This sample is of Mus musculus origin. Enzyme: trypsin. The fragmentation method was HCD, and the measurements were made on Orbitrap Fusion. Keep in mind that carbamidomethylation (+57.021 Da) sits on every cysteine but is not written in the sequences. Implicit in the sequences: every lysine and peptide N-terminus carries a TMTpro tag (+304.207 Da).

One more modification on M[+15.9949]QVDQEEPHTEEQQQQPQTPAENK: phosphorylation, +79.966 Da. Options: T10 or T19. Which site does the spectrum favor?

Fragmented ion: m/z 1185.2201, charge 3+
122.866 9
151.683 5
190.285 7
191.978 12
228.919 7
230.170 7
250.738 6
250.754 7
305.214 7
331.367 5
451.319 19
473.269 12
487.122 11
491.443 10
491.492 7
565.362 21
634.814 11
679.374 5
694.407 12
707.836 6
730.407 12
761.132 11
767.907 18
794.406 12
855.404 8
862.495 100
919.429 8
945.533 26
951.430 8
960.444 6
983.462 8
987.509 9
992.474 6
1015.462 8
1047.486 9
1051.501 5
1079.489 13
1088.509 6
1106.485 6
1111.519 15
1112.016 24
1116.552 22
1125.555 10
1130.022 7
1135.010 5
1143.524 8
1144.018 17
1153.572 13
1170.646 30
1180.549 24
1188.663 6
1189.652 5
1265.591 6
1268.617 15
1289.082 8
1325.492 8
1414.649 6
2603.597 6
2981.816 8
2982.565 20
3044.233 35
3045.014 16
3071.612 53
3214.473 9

Answer: T19 (M[+15.9949]QVDQEEPHTEEQQQQPQT[+79.9663]PAENK). Judged by y8++ at 634.814, b15++ at 1079.489 and y8 at 1268.617, the fit is to T19 and not to T10.

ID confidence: high, 99%
What each peak is: 862.495: y5; 1170.646: y8-H3PO4; 945.533: y6-H3PO4; 1180.549: b7; 1116.552: b7-CH4SO; 565.362: y2; 451.319: y1; 1144.018: b16++ M+1; 1268.617: y8; 1153.572: y7-H2O; 1079.489: b15++; 730.407: b4-CH4SO; 794.406: b4; 694.407: y3; 473.269: y6-H3PO4++; 634.814: y8++; 987.509: b6-CH4SO; 1143.524: b16++; 1015.462: b14++; 951.430: b13++; 305.214: whole tag; 1130.022: y16-H2O++; 707.836: b9++; 1414.649: b9; 679.374: b3; 1135.010: b16-NH3++; 1051.501: b6